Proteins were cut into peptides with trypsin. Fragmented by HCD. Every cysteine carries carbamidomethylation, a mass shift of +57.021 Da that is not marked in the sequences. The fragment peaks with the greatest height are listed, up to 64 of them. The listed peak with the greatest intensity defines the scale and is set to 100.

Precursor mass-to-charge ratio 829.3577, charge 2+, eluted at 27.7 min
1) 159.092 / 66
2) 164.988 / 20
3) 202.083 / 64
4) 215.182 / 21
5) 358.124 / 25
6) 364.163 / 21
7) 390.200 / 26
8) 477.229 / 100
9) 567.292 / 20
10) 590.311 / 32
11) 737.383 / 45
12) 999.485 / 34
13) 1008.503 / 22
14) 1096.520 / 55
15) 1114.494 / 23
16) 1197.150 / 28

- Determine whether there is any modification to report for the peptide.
  No, there is none to report.

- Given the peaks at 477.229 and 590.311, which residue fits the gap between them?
  The observed gap, 113.082, agrees with the residue mass of leucine or isoleucine (L/I), 113.084.

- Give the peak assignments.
  390.200 y3+; 477.229 y4+; 590.311 y5+; 737.383 y6+; 999.485 y8+; 1114.494 y9+; 202.083 b2+

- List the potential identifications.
  SNNNNDDFFISNEK
Estimated probability: 99%

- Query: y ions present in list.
  y3, y4, y5, y6, y8 and y9.